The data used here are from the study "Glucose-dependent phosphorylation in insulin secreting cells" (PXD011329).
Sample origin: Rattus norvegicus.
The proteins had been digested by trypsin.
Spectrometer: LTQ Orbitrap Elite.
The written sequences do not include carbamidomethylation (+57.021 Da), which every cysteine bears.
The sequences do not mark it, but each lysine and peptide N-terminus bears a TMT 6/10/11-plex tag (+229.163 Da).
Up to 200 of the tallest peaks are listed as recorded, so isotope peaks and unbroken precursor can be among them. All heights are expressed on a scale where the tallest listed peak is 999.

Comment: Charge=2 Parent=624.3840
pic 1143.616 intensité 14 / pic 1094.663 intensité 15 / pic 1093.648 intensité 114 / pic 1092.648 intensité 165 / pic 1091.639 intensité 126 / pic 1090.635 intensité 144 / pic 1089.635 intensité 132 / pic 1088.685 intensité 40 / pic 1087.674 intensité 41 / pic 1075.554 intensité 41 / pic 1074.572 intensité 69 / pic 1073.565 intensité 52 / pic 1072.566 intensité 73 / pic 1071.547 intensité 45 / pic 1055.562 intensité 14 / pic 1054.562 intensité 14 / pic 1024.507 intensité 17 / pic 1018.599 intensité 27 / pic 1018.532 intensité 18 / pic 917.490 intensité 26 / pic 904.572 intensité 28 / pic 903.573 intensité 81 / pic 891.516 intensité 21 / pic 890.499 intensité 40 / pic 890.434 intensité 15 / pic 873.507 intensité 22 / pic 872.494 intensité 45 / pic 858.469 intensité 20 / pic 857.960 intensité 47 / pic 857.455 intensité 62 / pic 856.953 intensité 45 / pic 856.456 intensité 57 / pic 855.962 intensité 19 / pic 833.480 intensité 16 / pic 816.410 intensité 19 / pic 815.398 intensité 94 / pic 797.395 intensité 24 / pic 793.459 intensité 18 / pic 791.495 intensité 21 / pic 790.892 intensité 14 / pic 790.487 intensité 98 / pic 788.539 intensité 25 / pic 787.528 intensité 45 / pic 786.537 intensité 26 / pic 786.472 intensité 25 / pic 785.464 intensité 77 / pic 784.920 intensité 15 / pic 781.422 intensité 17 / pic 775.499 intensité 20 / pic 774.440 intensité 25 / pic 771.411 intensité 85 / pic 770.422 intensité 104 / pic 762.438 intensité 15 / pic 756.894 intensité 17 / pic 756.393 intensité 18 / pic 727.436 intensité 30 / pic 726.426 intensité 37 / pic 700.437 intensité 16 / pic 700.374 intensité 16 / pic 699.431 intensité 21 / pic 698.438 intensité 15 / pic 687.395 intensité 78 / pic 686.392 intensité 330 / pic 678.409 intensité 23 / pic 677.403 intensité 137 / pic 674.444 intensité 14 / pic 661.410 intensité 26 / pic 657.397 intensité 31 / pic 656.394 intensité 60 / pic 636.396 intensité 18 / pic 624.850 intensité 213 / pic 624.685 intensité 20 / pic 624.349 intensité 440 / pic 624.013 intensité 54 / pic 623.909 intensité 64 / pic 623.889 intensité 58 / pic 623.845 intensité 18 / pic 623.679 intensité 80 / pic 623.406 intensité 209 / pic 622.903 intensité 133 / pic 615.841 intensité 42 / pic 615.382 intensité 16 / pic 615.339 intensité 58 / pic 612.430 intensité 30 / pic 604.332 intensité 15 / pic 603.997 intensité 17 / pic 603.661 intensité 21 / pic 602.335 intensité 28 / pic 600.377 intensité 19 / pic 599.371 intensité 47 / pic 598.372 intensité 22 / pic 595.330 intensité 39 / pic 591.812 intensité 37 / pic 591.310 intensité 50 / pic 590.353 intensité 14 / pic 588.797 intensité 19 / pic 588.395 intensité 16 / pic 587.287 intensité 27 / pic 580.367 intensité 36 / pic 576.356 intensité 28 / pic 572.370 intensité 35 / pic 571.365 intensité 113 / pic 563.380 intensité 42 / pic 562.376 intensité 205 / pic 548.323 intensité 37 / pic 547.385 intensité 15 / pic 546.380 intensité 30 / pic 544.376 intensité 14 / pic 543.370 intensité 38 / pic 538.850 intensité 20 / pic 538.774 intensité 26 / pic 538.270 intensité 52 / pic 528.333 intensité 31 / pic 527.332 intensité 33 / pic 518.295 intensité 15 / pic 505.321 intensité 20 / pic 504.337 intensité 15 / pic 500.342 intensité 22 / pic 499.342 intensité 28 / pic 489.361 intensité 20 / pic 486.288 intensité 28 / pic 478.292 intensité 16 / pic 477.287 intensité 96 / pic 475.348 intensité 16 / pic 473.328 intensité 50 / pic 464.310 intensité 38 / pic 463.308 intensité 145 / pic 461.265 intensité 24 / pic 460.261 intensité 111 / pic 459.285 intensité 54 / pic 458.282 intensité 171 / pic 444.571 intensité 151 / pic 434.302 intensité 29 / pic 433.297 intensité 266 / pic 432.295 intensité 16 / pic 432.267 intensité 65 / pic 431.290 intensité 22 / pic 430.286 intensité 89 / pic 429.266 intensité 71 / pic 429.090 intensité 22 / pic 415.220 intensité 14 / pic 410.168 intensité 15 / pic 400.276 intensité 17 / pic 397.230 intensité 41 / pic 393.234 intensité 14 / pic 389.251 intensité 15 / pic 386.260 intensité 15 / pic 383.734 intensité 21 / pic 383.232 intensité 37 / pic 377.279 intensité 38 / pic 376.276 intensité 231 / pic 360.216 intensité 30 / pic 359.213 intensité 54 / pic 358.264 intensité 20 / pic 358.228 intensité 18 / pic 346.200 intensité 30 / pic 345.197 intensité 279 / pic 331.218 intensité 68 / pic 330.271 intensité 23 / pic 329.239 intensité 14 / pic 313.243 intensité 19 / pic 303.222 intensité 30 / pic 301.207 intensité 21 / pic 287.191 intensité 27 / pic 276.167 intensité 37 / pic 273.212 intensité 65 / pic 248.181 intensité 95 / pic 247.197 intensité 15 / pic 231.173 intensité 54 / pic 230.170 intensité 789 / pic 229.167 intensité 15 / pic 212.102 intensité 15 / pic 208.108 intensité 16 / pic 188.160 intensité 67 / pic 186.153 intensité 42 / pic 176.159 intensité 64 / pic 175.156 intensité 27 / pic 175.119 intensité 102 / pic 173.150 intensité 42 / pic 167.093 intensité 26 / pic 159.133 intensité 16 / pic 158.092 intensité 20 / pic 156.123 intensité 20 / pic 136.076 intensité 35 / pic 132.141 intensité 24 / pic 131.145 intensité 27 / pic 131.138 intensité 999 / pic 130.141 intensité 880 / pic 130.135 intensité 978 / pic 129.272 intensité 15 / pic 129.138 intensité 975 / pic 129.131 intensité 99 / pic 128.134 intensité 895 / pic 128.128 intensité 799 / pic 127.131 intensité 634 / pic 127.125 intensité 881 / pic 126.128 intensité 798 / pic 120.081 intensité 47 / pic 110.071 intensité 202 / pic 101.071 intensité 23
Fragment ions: 376.28 [y1 +K] | 463.31 [y2 +S] | 562.38 [y3 +V] | 677.40 [y4 +D] | 790.49 [y5 +L] | 903.57 [y6 +L] | 345.20 [b1 +D] | 458.28 [b2 +L] | 571.37 [b3 +L] | 686.39 [b4 +D] | 785.46 [b5 +V] | 872.49 [b6 +S] | 358.26 [y1-H2O] | 430.29 [a2] | 543.37 [a3] | 615.38 [parent-H2O++] | 415.22 [internal LDVS] | 230.17 [tag ion] | 126.13 [reporter] | 127.13 [reporter] | 127.13 [reporter] | 128.13 [reporter] | 128.13 [reporter] | 129.13 [reporter] | 129.14 [reporter] | 130.14 [reporter] | 130.14 [reporter] | 131.14 [reporter] | 131.15 [reporter] | 132.14 [reporter iso1] | 231.17 [tag ion iso1] | 346.20 [b1 iso1] | 377.28 [y1 iso1] | 431.29 [a2 iso1] | 459.29 [b2 iso1] | 464.31 [y2 iso1] | 544.38 [a3 iso1] | 563.38 [y3 iso1] | 572.37 [b3 iso1] | 678.41 [y4 iso1] | 687.40 [b4 iso1] | 786.47 [b5 iso1] | 791.50 [y5 iso1] | 904.57 [y6 iso1]
Best match: DLLDVSK
Conf.: 0.99
Alternative assignments: nothing close
Calculated mass: 1246.7538 Da | Matched intensity: 62% | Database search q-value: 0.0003 | Residues the ladder does not order: none